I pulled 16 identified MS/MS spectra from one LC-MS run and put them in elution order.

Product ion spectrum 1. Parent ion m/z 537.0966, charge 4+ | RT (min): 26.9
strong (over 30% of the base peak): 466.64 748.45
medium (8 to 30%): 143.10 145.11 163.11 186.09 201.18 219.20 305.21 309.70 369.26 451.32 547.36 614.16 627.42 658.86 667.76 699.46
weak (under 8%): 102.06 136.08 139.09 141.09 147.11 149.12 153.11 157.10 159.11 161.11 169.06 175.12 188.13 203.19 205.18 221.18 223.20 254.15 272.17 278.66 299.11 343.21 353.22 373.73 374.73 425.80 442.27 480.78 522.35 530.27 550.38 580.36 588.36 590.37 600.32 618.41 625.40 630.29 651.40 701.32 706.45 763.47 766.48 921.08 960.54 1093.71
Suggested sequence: (itraq8)-K(itraq8)IK(itraq8)DPEAK(itraq8) (0.99)
Explained peaks: y1 (451.32); y2 (522.35); y3 (651.40); y4 (748.45); y4²⁺ (374.73); b1²⁺ (369.26); b2²⁺ (425.80); b4²⁺ (699.46); b4³⁺ (466.64); whole tag (305.21)

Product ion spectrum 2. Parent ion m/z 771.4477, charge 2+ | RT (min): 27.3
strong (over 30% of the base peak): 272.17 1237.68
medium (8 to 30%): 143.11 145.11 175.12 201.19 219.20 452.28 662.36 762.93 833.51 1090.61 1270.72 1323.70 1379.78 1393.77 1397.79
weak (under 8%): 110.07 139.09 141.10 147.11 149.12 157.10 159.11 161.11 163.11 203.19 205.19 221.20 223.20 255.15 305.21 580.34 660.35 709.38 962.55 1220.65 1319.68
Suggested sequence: (itraq8)-FQEK(itraq8)EPR (0.99)
Explained peaks: y1 (175.12); y2 (272.17); y4 (833.51); y5 (962.55); y6 (1090.61); b1 (452.28); b2 (580.34); b3 (709.38); b5 (1270.72); y2-NH3 (255.15); prec-NH3²⁺ (762.93); whole tag (305.21)

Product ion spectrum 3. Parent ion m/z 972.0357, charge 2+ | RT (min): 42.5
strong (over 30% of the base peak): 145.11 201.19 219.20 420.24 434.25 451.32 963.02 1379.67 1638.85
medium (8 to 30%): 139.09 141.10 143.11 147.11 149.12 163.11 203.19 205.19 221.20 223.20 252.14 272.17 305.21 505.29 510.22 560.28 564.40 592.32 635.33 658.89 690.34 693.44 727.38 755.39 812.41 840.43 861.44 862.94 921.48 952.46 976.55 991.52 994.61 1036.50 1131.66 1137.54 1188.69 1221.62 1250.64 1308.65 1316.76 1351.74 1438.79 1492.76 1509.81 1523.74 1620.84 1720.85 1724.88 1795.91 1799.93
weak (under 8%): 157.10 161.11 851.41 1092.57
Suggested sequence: (itraq8)-EASYGHSTLEIK(itraq8) (0.99)
Explained peaks: y1 (451.32); y2 (564.40); y3 (693.44); y6 (994.61); y7 (1131.66); y8 (1188.69); y9 (1351.74); y10 (1438.79); y11 (1509.81); b1 (434.25); b2 (505.29); b3 (592.32); b4 (755.39); b5 (812.41); b7 (1036.50); b8 (1137.54); b9 (1250.64); b10 (1379.67); b10²⁺ (690.34); b11 (1492.76); b8-H2O²⁺ (560.28); prec-H2O²⁺ (963.02); whole tag (305.21)

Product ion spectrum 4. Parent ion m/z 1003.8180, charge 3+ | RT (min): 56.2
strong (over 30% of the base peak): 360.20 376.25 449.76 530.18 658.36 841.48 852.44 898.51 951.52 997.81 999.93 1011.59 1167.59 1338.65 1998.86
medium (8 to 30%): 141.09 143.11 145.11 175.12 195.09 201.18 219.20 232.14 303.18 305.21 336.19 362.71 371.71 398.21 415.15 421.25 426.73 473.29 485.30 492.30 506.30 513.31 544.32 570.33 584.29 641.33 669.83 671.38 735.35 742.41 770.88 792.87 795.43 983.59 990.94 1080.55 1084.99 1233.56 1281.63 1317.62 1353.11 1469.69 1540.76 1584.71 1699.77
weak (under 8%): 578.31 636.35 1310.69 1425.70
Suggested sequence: (itraq8)-AHGTAVGLPSDDDMGNSEVGHNALGAGR (0.99)
Explained peaks: y1 (175.12); y2 (232.14); y3 (303.18); y4 (360.20); y5 (473.29); y6 (544.32); y7 (658.36); y8 (795.43); y8²⁺ (398.21); y9 (852.44); y9²⁺ (426.73); y10 (951.52); y11 (1080.55); y12 (1167.59); y12²⁺ (584.29); y13 (1281.63); y14 (1338.65); y14²⁺ (669.83); y15 (1469.69); y15²⁺ (735.35); y16 (1584.71); y16²⁺ (792.87); y17 (1699.77); y20 (1998.86); y20²⁺ (999.93); y22²⁺ (1084.99); y27²⁺ (1317.62); b1 (376.25); b2 (513.31); b3 (570.33); b4 (671.38); b4²⁺ (336.19); b5 (742.41); b5²⁺ (371.71); b6 (841.48); b6²⁺ (421.25); b7 (898.51); b7²⁺ (449.76); b8 (1011.59); b8²⁺ (506.30); b11 (1310.69); b12 (1425.70); b13 (1540.76); b13²⁺ (770.88); b22²⁺ (1233.56); y7-NH3 (641.33); y20-H2O²⁺ (990.94); b5-H2O²⁺ (362.71); a8 (983.59); prec-H2O³⁺ (997.81); internal PSDD (415.15); internal PSDDD (530.18); whole tag (305.21)

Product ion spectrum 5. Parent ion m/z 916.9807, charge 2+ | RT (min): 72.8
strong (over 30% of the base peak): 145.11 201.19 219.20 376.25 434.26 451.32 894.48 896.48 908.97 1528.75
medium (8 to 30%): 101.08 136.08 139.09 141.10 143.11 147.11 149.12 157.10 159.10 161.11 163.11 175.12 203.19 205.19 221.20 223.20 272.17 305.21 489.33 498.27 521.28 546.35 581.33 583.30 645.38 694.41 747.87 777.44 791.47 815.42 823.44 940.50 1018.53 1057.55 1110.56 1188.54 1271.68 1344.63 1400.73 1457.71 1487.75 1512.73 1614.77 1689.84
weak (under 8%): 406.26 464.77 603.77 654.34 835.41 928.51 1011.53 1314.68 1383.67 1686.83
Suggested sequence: (itraq8)-ALGVEEDMAHTSIR (0.90)
Explained peaks: y1 (175.12); y7 (815.42); y10 (1188.54); y12 (1344.63); y13 (1457.71); b1 (376.25); b2 (489.33); b3 (546.35); b7 (1018.53); whole tag (305.21)

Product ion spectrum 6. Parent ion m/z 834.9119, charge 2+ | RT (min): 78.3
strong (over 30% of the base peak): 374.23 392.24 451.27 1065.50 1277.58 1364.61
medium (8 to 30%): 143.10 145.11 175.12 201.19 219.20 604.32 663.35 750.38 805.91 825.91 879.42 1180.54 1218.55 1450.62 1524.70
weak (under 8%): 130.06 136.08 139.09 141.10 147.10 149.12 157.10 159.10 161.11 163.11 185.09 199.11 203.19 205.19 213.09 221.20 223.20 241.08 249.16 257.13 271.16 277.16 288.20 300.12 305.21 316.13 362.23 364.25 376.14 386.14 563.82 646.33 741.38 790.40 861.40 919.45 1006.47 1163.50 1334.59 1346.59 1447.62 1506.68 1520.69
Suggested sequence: (itraq8)-SPDWESPDYLR (0.99)
Explained peaks: y1 (175.12); y2 (288.20); y3 (451.27); y5 (663.35); y6 (750.38); y7 (879.42); y8 (1065.50); y9 (1180.54); y10 (1277.58); b1 (392.24); b3 (604.32); b4 (790.40); b5 (919.45); b6 (1006.47); b8 (1218.55); y5-NH3 (646.33); y7-H2O (861.40); y9-NH3 (1163.50); a1 (364.25); prec-H2O²⁺ (825.91); internal SPD (300.12); internal WE (316.13); imm(Y) (136.08); whole tag (305.21)

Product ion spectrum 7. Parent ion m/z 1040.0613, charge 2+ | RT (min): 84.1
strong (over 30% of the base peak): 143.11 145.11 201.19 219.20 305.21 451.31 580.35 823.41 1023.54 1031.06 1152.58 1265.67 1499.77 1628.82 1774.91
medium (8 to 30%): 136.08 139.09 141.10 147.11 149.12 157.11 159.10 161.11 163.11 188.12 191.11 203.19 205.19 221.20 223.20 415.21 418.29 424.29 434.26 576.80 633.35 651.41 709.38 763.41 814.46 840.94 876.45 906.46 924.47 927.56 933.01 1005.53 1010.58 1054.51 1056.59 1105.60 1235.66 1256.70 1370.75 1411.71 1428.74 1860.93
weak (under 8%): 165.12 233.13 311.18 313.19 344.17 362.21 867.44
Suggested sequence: (itraq8)-FQENTVELYAEK(itraq8) (0.99)
Explained peaks: y1 (451.31); y3 (651.41); y4 (814.46); y5 (927.56); y6 (1056.59); y8 (1256.70); y9 (1370.75); b2 (580.35); b3 (709.38); b4 (823.41); b5 (924.47); b6 (1023.54); b7 (1152.58); b8 (1265.67); b9 (1428.74); b10 (1499.77); b11 (1628.82); b5-H2O (906.46); b6-H2O (1005.53); b9-NH3 (1411.71); a1 (424.29); prec-H2O²⁺ (1031.06); imm(Y) (136.08)

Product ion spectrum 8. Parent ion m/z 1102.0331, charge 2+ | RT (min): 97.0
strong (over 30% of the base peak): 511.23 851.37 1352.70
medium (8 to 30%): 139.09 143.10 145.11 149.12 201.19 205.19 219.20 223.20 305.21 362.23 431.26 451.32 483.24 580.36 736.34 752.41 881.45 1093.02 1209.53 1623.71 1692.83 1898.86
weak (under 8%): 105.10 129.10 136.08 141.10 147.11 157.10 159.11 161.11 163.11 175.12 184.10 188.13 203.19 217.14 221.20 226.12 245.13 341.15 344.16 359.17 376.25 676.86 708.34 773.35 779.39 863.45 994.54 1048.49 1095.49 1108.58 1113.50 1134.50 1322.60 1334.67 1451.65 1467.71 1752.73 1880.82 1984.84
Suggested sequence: (itraq8)-GC(mmts)PQDPFNLEGDEK(itraq8) (0.99)
Explained peaks: y1 (451.32); y2 (580.36); y4 (752.41); y5 (881.45); y6 (994.54); y7 (1108.58); y9 (1352.70); y9²⁺ (676.86); y10 (1467.71); y12 (1692.83); b1 (362.23); b2 (511.23); b4 (736.34); b5 (851.37); b7 (1095.49); b8 (1209.53); b9 (1322.60); b10 (1451.65); b12 (1623.71); b13 (1752.73); y5-H2O (863.45); y9-H2O (1334.67); a2 (483.24); a4 (708.34); prec-H2O²⁺ (1093.02); whole tag (305.21)

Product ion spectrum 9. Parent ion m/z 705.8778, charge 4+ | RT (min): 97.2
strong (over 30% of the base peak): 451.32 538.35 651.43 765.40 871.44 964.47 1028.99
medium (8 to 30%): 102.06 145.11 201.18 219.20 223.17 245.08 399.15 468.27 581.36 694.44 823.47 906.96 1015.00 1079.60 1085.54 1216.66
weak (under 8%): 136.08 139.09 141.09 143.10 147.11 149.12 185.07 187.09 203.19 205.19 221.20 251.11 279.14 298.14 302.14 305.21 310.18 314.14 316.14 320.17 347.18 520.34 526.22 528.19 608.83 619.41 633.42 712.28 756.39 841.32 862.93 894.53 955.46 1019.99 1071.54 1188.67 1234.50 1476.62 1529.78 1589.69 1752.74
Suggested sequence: (itraq8)-YIIEAANHPTDPDADEILSK(itraq8) (0.99)
Explained peaks: y1 (451.32); y2 (538.35); y3 (651.43); b1 (468.27); b2 (581.36); b3 (694.44); b5 (894.53); b7 (1079.60); b8 (1216.66); b8²⁺ (608.83); b11 (1529.78); b11²⁺ (765.40); b13²⁺ (871.44); b14²⁺ (906.96); b15²⁺ (964.47); b16²⁺ (1028.99); b17²⁺ (1085.54); y2-H2O (520.34); y3-H2O (633.42); b11-H2O²⁺ (756.39); b15-H2O²⁺ (955.46); b16-H2O²⁺ (1019.99); a8 (1188.67); internal DPDA (399.15); internal PTDPD (526.22); internal PDADE (528.19); whole tag (305.21)

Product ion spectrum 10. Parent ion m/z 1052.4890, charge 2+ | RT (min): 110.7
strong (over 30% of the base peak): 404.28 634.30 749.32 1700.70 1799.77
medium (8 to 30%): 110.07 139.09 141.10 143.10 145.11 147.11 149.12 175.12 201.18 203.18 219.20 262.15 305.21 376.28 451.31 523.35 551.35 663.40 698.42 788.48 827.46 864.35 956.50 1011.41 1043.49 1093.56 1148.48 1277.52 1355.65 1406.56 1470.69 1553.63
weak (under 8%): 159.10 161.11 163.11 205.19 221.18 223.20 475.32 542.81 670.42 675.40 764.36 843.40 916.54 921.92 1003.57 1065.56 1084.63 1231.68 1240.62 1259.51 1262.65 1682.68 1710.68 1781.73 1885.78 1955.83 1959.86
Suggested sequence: (itraq8)-VFFEEHFDDGWESR (0.99)
Explained peaks: y1 (175.12); y2 (262.15); y5 (634.30); y6 (749.32); y7 (864.35); y8 (1011.41); y9 (1148.48); y10 (1277.52); y11 (1406.56); y12 (1553.63); y13 (1700.70); b1 (404.28); b2 (551.35); b3 (698.42); b4 (827.46); b5 (956.50); b6 (1093.56); b7 (1240.62); b8 (1355.65); b9 (1470.69); b10²⁺ (764.36); b12²⁺ (921.92); y10-H2O (1259.51); y13-H2O (1682.68); a2 (523.35); a3 (670.42); prec-H2O²⁺ (1043.49); imm(H) (110.07); whole tag (305.21)

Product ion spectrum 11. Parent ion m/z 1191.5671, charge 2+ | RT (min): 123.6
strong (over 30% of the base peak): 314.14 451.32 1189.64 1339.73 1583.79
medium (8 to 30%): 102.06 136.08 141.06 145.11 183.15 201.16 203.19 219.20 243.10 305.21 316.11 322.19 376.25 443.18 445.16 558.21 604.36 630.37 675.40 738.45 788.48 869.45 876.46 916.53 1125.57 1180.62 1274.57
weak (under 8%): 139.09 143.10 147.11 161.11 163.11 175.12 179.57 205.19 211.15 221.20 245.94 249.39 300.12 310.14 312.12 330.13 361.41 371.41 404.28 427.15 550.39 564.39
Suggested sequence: (ac)-AEAEDIQPLVC(mmts)DNGTGMVK(itraq8) (0.99)
Explained peaks: y1 (451.32); y2 (550.39); y4 (738.45); y8 (1125.57); y9 (1274.57); y12 (1583.79); b2 (243.10); b3 (314.14); b4 (443.18); b5 (558.21); internal EAE-H2O (312.12); internal AED (316.11); internal EAE (330.13); internal EAED (445.16); whole tag (305.21)

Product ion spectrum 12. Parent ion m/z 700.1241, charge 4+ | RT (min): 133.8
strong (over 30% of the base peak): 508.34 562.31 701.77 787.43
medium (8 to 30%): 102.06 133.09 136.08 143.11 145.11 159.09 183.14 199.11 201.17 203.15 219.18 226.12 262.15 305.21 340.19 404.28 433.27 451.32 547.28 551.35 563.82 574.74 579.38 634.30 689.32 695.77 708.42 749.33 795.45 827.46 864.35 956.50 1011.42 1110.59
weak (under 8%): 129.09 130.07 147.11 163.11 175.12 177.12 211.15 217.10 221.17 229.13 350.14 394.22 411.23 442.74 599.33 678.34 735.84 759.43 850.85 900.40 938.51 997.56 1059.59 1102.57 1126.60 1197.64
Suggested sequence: (itraq8)-QEPQPLEAYDLVSDLSEAGK(itraq8) (0.99)
Explained peaks: y1 (451.32); y2 (508.34); y3 (579.38); y4 (708.42); y5 (795.45); y8 (1110.59); b1 (433.27); b2 (562.31); b4 (787.43); b6 (997.56); b7 (1126.60); b8 (1197.64); y8-NH3²⁺ (547.28); a4 (759.43); internal PLE (340.19); internal AYD (350.14); internal PLEA (411.23); internal PLEAYD (689.32); imm(Y) (136.08); whole tag (305.21)

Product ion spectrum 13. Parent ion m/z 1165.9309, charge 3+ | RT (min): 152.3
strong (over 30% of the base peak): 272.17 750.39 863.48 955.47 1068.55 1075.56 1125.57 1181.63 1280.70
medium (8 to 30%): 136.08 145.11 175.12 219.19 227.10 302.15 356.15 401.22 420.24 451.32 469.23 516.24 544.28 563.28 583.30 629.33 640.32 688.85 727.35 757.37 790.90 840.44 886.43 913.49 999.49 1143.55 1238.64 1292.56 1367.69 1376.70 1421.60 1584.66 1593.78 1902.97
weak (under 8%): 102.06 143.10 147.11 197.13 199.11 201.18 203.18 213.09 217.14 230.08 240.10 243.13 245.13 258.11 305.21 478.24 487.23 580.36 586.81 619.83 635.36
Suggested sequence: (itraq8)-GTATDIPDPFGIEIGNPEEIPDGFEEK(itraq8) (0.90)
Explained peaks: y1 (451.32); y2 (580.36); y5 (913.49); y7 (1125.57); y7²⁺ (563.28); y8 (1238.64); y8²⁺ (619.83); y9 (1367.69); y11 (1593.78); b4 (635.36); b5 (750.39); b6 (863.48); b8 (1075.56); b11 (1376.70); b16 (1902.97); internal PFG (302.15); internal PEEI (469.23); internal PFGIE (544.28); whole tag (305.21)

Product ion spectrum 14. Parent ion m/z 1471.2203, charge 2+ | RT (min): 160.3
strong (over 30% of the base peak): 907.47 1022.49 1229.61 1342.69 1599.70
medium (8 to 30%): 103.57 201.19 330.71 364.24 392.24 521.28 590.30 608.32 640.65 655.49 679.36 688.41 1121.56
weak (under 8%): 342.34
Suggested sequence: (itraq8)-SESALDDVAEYDIPWEEITLGER (0.90)
Explained peaks: y6 (688.41); y10 (1229.61); y11 (1342.69); b1 (392.24); b2 (521.28); b3 (608.32); b4 (679.36); b6 (907.47); b7 (1022.49); b8 (1121.56); b12 (1599.70); b3-H2O (590.30); a1 (364.24)

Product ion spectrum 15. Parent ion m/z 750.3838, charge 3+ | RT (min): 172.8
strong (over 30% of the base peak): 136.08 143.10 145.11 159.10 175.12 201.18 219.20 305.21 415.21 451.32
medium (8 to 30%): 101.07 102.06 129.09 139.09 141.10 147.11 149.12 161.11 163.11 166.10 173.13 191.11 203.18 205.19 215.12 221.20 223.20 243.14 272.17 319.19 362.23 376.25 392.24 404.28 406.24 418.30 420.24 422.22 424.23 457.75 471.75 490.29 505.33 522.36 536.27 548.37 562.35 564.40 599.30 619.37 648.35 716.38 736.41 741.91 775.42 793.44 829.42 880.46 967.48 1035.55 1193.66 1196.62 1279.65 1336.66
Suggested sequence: (itraq8)-SIGGSSLEDGEIELM(ox)VHR (0.90)
Explained peaks: y1 (175.12); b1 (392.24); b2 (505.33); b3 (562.35); b4 (619.37); b6 (793.44); b8 (1035.55); b11 (1336.66); y6-CH4SO (736.41); b6-H2O (775.42); whole tag (305.21)

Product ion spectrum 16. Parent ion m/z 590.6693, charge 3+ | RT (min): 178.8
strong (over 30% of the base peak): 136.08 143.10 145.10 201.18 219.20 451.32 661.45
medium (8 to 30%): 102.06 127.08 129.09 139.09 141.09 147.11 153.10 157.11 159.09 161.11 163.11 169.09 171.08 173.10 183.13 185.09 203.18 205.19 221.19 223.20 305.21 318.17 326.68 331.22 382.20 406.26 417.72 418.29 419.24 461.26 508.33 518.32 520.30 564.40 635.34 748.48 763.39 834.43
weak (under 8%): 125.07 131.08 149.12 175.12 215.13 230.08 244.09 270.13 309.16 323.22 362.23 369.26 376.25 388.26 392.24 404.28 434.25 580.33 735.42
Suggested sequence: (itraq8)-TNDQATTSPVK(itraq8) (0.99)
Explained peaks: y1 (451.32); b1 (406.26); b2 (520.30); b4 (763.39); b5 (834.43); whole tag (305.21)

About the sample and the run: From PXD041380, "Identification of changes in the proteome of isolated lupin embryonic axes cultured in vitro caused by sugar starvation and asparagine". The study covers Lupinus albus and Lupinus mutabilis. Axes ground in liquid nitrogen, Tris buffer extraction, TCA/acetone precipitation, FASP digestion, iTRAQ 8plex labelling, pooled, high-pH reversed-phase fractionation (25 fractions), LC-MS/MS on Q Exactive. Recorded for this sample: material: embryonic axes; time: 96 h in vitro culture; medium: Heller medium. Protease: trypsin. Which instrument? Q Exactive.